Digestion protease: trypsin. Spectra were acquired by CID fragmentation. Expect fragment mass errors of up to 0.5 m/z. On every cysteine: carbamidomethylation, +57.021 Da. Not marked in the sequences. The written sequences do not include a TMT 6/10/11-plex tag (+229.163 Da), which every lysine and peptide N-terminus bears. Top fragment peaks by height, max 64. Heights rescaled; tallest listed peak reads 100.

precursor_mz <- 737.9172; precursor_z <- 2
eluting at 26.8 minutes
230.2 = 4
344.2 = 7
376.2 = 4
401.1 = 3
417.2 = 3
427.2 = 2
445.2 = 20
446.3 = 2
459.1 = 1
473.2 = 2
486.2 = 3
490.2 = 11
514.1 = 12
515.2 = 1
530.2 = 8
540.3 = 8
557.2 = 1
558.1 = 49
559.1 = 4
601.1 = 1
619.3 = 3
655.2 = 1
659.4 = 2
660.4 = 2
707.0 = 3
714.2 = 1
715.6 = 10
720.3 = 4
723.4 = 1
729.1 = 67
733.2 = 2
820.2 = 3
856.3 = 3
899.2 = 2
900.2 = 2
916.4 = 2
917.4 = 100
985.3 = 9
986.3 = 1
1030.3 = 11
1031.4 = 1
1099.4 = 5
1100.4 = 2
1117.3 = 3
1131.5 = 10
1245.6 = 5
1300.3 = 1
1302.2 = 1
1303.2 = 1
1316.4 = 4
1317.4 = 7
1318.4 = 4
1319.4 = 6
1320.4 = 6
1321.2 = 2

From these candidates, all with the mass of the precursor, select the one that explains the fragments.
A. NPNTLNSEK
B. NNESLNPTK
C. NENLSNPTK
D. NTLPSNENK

NTLPSNENK (D).

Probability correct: 0.99
Labelled peaks: 376.2: y1 +K | 490.2: y2 +N | 619.3: y3 +E | 820.2: y5 +SN | 917.4: y6 +P | 1030.3: y7 +L | 1131.5: y8 +T | 344.2: b1 +N | 445.2: b2 +T | 558.1: b3 +L | 856.3: b6 +PSN | 985.3: b7 +E | 1099.4: b8 +N | 540.3: b3-H2O | 417.2: a2 | 530.2: a3 | 729.1: prec-H2O²⁺ | 446.3: b2+i | 559.1: b3+i | 986.3: b7+i | 1031.4: y7+i | 1100.4: b8+i